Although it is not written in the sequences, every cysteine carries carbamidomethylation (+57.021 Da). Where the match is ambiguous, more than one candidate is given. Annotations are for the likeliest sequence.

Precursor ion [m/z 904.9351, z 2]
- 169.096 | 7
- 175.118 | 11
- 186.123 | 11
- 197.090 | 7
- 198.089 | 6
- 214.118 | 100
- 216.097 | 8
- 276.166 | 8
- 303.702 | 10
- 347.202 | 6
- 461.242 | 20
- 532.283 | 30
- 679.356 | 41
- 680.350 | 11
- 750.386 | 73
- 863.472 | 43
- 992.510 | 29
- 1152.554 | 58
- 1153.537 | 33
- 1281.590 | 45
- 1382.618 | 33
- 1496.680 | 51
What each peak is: 175.118 is y1, 276.166 is y2, 347.202 is y3, 461.242 is y4, 532.283 is y5, 679.356 is y6, 750.386 is y7, 863.472 is y8, 992.510 is y9, 1152.554 is y10, 1281.590 is y11, 1382.618 is y12, 1496.680 is y13, 214.118 is b2, 197.090 is b2-NH3, 186.123 is a2, 198.089 is NT-H2O internal, 216.097 is NT internal
Top hit: VNVNTECQ(+0.98)IAFANATR [0.99]
Calculated mass: 1807.8523 Da
Precursor mass error: +1.9 ppm
Share of listed intensity explained: 91%
Protein: Fructose-bisphosphate aldolase (fba, Q9ZES7)
Observed mass: 1807.856 Da

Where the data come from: This one is from Streptococcus mutans serotype C. The sample: material: cytoplasmic membrane; medium: Terleckyj defined medium; genotype: srtA deletion. The proteins underwent trypsin digestion. Run on Q Exactive HF.